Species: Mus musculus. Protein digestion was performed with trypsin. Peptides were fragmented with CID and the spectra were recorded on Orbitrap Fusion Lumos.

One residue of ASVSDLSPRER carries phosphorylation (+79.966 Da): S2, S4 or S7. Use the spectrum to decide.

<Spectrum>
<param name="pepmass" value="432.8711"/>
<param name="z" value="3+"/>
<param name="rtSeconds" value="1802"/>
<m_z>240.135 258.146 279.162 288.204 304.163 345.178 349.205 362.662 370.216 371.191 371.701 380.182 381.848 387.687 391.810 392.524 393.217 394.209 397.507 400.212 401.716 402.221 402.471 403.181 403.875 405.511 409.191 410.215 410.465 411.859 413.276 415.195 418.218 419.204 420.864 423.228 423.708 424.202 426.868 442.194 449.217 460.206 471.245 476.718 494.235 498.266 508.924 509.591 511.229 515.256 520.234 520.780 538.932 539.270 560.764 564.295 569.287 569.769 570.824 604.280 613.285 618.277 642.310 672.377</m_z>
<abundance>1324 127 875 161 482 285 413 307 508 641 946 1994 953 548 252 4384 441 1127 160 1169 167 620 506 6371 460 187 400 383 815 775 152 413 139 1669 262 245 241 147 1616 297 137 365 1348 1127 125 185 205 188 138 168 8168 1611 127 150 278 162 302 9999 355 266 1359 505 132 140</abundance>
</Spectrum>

S7 fits y6^2 at 419.204, b5 at 460.206 and y7^2 at 476.718; the alternative, S4, fails to. y6^2 at 419.204, y8^2 at 520.234 and y9^2 at 569.769 will fit S7 but will not fit S2. ASVSDLS[Phospho]PRER, modified at S7.

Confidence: 98%
What each peak is: y9^2 569.769, y8^2 520.234, y9^3 380.182, y6^2 419.204, prec-H2O^3 426.868, y9-H3PO4^2 520.780, y10^2 613.285, y8-H3PO4^2 471.245, b3-H2O 240.135, prec-H3PO4^3 400.212, y7^2 476.718, y4^2 279.162, y6-H3PO4^2 370.216, y2 304.163, y10^3 409.191, b5 460.206, y5^2 362.662, b5-H2O 442.194, b4 345.178, y9-H2O^2 560.764, y10-H2O^2 604.280, y10-H3PO4^2 564.295, y8-H2O^2 511.229, b7-H3PO4 642.310, b3 258.146